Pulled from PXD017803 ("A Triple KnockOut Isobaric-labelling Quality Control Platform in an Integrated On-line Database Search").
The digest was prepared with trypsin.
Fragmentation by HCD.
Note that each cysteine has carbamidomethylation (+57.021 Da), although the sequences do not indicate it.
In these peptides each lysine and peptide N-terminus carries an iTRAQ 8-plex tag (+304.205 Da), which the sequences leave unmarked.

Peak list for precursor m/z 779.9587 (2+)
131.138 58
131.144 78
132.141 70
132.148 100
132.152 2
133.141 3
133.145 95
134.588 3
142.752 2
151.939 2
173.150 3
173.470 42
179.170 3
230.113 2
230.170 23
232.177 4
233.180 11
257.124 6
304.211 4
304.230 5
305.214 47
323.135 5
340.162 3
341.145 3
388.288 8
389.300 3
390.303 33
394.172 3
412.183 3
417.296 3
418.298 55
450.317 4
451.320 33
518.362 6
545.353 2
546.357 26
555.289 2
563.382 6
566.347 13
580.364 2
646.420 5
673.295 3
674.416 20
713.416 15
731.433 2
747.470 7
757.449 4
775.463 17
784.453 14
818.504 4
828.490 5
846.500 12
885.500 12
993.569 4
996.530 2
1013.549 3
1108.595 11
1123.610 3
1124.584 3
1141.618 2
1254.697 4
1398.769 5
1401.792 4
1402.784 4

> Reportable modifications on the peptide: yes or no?
No.

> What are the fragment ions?
418.298 b1, 305.214 whole tag, 390.303 a1, 451.320 y1, 546.357 b2, 674.416 b3, 775.463 b4, 713.416 y3, 784.453 y4, 566.347 y2, 885.500 y5, 846.500 b5, 1108.595 b7, 747.470 a4, 518.362 a2, 828.490 b5-H2O, 646.420 a3, 757.449 b4-H2O, 993.569 b6, 818.504 a5, 1123.610 y7-H2O, 1124.584 y7-NH3, 1141.618 y7, 996.530 y6-NH3

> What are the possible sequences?
LQQTAFDK [0.99]

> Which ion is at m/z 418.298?
m/z 418.298 is due to b1, that is, the first residue (L), charge 1+.

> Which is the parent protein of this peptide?
Translationally-controlled tumor protein homolog (TMA19, P35691), residues 73 to 80.